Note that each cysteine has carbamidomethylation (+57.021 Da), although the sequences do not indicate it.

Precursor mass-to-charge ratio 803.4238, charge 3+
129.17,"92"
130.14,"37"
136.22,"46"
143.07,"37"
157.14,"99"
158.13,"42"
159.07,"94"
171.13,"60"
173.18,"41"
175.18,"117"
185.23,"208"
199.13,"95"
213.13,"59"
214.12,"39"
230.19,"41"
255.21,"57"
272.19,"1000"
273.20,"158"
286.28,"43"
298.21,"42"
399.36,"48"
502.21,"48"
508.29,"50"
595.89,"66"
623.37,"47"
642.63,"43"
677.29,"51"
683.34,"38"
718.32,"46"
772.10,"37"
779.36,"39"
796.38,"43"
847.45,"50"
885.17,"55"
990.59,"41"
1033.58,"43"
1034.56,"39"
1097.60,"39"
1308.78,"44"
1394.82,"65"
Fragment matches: 175.18 (y1 +R), 272.19 (y2 +P), 286.28 (y5²⁺ +AID), 779.36 (y7 +HA), 185.23 (b2 +LA), 399.36 (b4 +VD), 255.21 (y2-NH3), 157.14 (a2 or y1-H2O)
Proposed peptide: LAVDDTQPSLHIEPLHAAIDPR
Match confidence: fairly high
Next best: none
Elemental formula: C106H170N30O34 | Mass error: -0.0 ppm | Backbone bonds with an ion: 6 of 21 | Protein match: DNA 3'-5' helicase (MSMEG_1255, A0QRV8) | Residues: 31-52 | Organism: Mycolicibacterium smegmatis

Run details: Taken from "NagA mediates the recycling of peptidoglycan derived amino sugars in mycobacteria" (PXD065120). In terms of species, the sample is from Mycolicibacterium smegmatis. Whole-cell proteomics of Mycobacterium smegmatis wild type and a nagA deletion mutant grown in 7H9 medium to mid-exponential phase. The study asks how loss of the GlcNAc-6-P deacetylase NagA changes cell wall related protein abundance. Cells grown in 7H9 to OD600 0.8, lysed by lysozyme, bead-beating and sonication; proteins run briefly on SDS-PAGE, in-gel trypsin digestion; nanoLC on Orbitrap Fusion, HCD, label-free. Experimental condition: material: whole cells; medium: Middlebrook 7H9; time: mid-exponential phase (OD600 0.8); genotype: wild type. Protein digestion was performed with trypsin. Instrument for these spectra: Orbitrap Fusion. Expect fragment mass errors of up to 0.5 m/z.